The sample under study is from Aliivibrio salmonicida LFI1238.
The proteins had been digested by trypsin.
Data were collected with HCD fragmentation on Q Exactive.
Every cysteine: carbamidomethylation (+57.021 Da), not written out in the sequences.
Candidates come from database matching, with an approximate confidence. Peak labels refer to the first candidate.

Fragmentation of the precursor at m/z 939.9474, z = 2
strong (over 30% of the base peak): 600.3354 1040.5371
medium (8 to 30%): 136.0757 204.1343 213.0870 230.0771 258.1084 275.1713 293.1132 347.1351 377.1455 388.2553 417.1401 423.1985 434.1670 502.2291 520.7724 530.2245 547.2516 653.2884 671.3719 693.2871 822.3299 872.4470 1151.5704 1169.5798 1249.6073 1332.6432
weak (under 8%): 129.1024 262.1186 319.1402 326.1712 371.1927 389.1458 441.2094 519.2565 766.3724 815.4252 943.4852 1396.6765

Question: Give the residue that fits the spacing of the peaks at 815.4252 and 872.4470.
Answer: The interval measures 57.0218 and matches glycine (G), residue mass 57.0215.

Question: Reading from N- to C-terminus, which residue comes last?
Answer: K, that is, lysine.

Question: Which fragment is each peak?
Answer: y2 +GK 204.1343, y3 +A 275.1713, y4 +I 388.2553, y6 +PD 600.3354, y7 +A 671.3719, y9 +GS 815.4252, y10 +G 872.4470, y11 +A 943.4852, y12 +P 1040.5371, y12^2+ 520.7724, y13 +E 1169.5798, y14 +Y 1332.6432, b2 +DN 230.0771, b3 +F 377.1455, b4 +G 434.1670, b5 +L 547.2516, y1-H2O 129.1024, y13-H2O 1151.5704, b4-NH3 417.1401, b5-NH3 530.2245, b6-NH3 693.2871, b7-NH3 822.3299, a5 519.2565, int. PD 213.0870, int. NF 262.1186, int. YE 293.1132, int. NFG 319.1402, int. PDI 326.1712, int. PAGGSA 441.2094, Imm-Y 136.0757

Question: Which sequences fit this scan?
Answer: DNFGLYEPAGGSAPDIAGK (0.98)

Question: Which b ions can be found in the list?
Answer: b2, b3, b4 and b5.